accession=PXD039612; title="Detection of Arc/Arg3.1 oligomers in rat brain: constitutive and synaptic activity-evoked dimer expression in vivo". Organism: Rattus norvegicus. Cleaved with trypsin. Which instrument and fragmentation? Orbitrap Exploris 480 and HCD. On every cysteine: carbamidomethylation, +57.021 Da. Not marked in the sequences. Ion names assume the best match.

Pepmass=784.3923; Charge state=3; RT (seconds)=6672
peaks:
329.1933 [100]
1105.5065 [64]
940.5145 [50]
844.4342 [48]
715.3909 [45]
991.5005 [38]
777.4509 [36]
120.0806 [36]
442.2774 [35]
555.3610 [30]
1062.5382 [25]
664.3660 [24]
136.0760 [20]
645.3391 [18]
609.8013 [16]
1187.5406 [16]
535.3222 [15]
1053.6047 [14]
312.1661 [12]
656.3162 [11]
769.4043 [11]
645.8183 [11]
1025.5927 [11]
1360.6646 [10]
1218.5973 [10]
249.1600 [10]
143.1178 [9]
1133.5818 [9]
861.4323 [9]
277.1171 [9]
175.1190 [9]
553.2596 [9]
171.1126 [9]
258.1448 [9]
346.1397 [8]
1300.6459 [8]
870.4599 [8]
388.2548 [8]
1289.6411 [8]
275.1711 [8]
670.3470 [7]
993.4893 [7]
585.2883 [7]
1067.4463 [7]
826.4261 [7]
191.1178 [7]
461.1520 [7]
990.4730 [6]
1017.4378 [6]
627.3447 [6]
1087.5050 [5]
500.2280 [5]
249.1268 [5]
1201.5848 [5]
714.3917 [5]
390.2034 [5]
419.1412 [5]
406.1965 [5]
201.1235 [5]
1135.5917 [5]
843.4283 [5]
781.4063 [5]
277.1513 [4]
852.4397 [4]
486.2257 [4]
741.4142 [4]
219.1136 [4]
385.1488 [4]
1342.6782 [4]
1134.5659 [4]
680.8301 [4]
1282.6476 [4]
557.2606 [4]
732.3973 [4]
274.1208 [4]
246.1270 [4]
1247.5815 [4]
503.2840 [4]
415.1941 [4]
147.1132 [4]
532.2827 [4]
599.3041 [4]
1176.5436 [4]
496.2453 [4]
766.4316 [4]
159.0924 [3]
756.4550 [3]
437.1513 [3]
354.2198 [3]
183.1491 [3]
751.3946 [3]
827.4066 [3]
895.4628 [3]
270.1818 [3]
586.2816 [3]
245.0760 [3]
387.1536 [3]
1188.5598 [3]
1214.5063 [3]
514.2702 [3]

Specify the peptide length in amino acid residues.
It has 21 residues.

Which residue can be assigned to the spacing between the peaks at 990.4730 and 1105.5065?
The gap comes to 115.0335. The residue that fits is aspartate (D), residue mass 115.0269.

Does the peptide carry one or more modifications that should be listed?
No modifications to list.

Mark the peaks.
- 120.0806: imm(F)
- 175.1190: y1
- 183.1491: a2
- 191.1178: int AF-CO
- 201.1235: int TV
- 219.1136: int AF
- 245.0760: int ED
- 246.1270: int CI-CO
- 274.1208: int CI
- 277.1171: int FE
- 312.1661: y3-NH3
- 329.1933: y3
- 419.1412: int FEC-H2O
- 437.1513: int FEC
- 442.2774: y4
- 461.1520: int SEED
- 555.3610: y5
- 627.3447: b6-H2O
- 714.3917: b7-H2O
- 715.3909: y6
- 732.3973: b7
- 826.4261: y7-H2O
- 827.4066: y7-NH3
- 843.4283: b8-H2O
- 844.4342: y7
- 861.4323: b8
- 990.4730: b9
- 991.5005: y8
- 1062.5382: y9
- 1087.5050: b10-H2O
- 1105.5065: b10
- 1133.5818: y10
- 1218.5973: b11
- 1289.6411: b12
- 1360.6646: b13

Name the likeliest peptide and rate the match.
LPFSTVSEEDLAAFECIIPGR (confidence 99%)
Probable second peptide in the scan: AVVGEEALTSDDLLYLEFLQK [z=3] - y1 147.1132, b2 171.1126, b3 270.1818, y2 275.1711, y3 388.2548, y4 535.3222, b6 585.2883, y5 664.3660, b8 769.4043, y6 777.4509, b9 870.4599, y7 940.5145, y8 1053.6047, b12 1187.5406